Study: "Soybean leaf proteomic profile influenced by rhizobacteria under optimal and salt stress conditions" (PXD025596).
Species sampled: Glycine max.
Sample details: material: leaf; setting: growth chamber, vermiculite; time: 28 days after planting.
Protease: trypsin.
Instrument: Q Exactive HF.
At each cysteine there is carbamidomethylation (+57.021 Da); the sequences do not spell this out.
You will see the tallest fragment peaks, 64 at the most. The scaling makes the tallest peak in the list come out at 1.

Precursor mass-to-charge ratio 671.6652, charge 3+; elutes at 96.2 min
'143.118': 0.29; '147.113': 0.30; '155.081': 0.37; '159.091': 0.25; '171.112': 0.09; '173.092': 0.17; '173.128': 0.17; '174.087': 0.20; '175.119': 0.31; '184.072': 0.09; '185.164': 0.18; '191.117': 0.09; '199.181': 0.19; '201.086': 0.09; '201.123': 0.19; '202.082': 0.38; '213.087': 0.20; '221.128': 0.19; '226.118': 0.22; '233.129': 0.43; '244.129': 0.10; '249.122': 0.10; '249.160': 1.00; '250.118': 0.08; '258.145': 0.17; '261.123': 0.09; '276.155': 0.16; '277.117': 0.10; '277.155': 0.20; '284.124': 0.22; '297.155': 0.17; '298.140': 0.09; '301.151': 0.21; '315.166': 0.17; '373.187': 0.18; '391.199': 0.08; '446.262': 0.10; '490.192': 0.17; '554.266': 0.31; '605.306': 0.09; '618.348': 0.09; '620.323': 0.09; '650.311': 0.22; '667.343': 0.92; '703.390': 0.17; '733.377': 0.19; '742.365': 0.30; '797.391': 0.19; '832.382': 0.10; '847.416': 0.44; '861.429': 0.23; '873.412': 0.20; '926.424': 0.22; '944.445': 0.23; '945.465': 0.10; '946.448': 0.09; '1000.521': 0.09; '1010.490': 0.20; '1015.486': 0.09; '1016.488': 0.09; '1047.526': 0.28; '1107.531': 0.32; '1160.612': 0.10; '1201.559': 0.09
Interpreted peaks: y1 (147.11), b3-H2O (226.12), b3 (244.13), y2-H2O (258.15), y2 (276.16), b4-H2O (373.19), b4 (391.20), y4 (446.26), internal PYND (490.19), y10^2 (554.27), y6 (618.35), y7 (733.38), y8 (847.42), y9 (1010.49), y10 (1107.53)
Proposed peptide: AATFETLTAPYNDTAAVEK
Certainty: near certain
PTMs: none; Monoisotopic mass: 2011.9739 Da; Precursor mass error: -0.0 ppm; Explained intensity: 23%; Backbone bonds with an ion: 10 of 18; Protein match: glutamate-1-semialdehyde 2,1-aminomutase (LOC100790574, I1JSD2); Precursor neutral mass: 2011.974 Da; Order not fixed by the main ion series: A1-T3, E5-A9, T14-A15, A16-V17
Likely also present: YLNSVNYLSVGHPPYYK (3+), giving b2 (277.16), y5 (667.34), y7 (861.43), y9 (1047.53), y10 (1160.61)